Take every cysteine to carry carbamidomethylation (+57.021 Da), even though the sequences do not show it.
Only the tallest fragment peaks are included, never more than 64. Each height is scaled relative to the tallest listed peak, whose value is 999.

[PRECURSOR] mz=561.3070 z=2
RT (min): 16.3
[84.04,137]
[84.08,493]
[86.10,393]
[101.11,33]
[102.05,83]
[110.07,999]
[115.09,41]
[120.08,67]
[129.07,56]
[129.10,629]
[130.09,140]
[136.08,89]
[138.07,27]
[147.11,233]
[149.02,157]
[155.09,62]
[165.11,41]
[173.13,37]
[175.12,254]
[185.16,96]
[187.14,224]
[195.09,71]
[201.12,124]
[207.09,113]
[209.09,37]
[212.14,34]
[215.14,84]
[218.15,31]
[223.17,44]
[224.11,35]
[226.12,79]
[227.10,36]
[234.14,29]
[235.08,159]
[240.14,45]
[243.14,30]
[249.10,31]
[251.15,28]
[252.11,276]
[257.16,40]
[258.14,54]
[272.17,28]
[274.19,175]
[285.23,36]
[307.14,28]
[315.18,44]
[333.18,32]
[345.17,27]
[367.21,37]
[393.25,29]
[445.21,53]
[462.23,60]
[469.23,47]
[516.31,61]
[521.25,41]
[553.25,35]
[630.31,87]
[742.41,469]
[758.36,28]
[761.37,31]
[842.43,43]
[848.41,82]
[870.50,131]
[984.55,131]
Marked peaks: 175.12 [y1 +R]; 274.19 [y2 +V]; 516.31 [y4 +IE]; 742.41 [y6 +PE]; 870.50 [y7 +K]; 984.55 [y8 +N]; 252.11 [b2 +HN]; 257.16 [y2-NH3]; 235.08 [b2-NH3]; 224.11 [a2]; 227.10 [int(PE)]; 243.14 [int(NK)]; 469.23 [int(PEIE)]; 84.04 [immonium E-H2O]; 84.08 [immonium K-NH3]; 86.10 [immonium L/I]; 101.11 [immonium K]; 102.05 [immonium E]; 110.07 [immonium H]
Putative peptide: HNKPEIEVR, 0.99
PTMs: none
Elemental formula: C48H80N16O15
Theoretical neutral mass: 1120.5989 Da
Error: +0.5 ppm
Matched intensity: 54%
Backbone bonds with an ion: 6 of 8
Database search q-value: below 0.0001
Organism: Schistosoma mansoni
Precursor neutral mass: 1120.599 Da

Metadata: In terms of species, the sample is from Schistosoma mansoni. Recorded for this sample: material: male posterior third (back end); time: adult, 45 days after mouse infection; sex: male. Digest: trypsin.